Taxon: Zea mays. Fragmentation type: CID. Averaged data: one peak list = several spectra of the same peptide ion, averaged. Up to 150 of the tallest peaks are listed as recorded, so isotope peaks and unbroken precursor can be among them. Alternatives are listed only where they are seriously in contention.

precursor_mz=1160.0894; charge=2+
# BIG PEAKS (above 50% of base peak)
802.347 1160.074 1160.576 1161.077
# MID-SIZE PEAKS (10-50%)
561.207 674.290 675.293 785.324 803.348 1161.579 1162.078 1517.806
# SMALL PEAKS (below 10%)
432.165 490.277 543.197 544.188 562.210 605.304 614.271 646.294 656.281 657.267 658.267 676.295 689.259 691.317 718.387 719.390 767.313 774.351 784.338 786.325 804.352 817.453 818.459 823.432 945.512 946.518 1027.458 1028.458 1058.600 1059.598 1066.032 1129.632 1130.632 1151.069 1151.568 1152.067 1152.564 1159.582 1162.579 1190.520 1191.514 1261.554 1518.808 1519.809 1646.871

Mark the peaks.
y4: 490.277
y5 +D: 605.304
y6 +L: 718.387
y7 +V: 817.453
y8 +Q: 945.512
y9 +I: 1058.600
y10 +A: 1129.632
y13 +PQY: 1517.806
y14^2+ +Q: 823.432
y18^2+: 1066.032
b4: 432.165
b5 +E: 561.207
b6 +I: 674.290
b7 +Q: 802.347
b9 +PQ: 1027.458
b10 +Y: 1190.520
b11 +A: 1261.554
b5-H2O: 543.197
b5-NH3: 544.188
b6-H2O: 656.281
b6-NH3: 657.267
b7-H2O: 784.338
b7-NH3: 785.324
a6: 646.294
a7: 774.351
parent-H2O^2+: 1151.069
parent-NH3^2+: 1151.568
parent^2+: 1160.074
b5 isotope: 562.210
b6-NH3 isotope: 658.267
b6 isotope: 675.293
b6 2nd isotope: 676.295
y6 isotope: 719.390
b7-NH3 isotope: 786.325
b7 isotope: 803.348
b7 2nd isotope: 804.352
y7 isotope: 818.459
y8 isotope: 946.518
b9 isotope: 1028.458
y9 isotope: 1059.598
y10 isotope: 1130.632
parent-NH3^2+ isotope: 1152.067
parent-NH3^2+ 2nd isotope: 1152.564
parent^2+ isotope: 1160.576
parent^2+ 2nd isotope: 1161.077
parent^2+ 3rd isotope: 1161.579
b10 isotope: 1191.514
y13 isotope: 1518.808
y13 2nd isotope: 1519.809

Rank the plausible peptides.
TSNEEIQPQYAIQVLDELTK [99%]

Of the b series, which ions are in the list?
b4, b5, b6, b7, b9, b10 and b11.